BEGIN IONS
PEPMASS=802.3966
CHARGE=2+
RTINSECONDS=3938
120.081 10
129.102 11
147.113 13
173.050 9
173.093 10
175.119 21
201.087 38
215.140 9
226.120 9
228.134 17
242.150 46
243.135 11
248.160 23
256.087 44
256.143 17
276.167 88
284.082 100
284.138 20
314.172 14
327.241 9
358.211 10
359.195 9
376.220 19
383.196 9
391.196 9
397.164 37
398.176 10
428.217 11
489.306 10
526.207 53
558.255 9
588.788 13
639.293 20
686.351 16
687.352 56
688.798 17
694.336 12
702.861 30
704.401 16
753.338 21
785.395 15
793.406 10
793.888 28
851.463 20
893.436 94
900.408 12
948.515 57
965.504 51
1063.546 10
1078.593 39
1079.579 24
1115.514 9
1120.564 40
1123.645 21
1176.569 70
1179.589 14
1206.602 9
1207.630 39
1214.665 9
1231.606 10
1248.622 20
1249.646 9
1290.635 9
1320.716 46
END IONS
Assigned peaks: {"y1 +R": 175.119, "y2 +T": 276.167, "y3 +N(deam)": 391.196, "y7": 893.436, "y9 +PW": 1176.569, "y9++": 588.788, "b2 +AE": 201.087, "b3 +L": 314.172, "b4 +N": 428.217, "a2": 173.093, "prec-NH3++": 793.888}
Sequence: AELNPWPEYIN(deam)TR
Confidence: high, 99%
Could also be: nothing close
Modified residues: deamidation on N11
Monoisotopic mass: 1602.7678 Da
Backbone bonds with an ion: 7 of 12
Neutral mass: 1602.779 Da
Residues the ladder does not order: A1-E2, P5-W6, P7-I10

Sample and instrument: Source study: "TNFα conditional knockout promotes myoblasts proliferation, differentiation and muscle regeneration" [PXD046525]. The sample originates from Mus musculus. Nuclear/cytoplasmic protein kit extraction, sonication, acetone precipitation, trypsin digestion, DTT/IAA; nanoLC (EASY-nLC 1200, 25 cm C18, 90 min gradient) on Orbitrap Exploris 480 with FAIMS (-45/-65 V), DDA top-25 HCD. Experimental condition: material: primary myoblasts; genotype: floxed control (Tnf flox); time: 2 days differentiation; extract: cytoplasmic protein fraction. The protease here was trypsin. The instrument was Orbitrap Exploris 480, and the fragmentation method was HCD.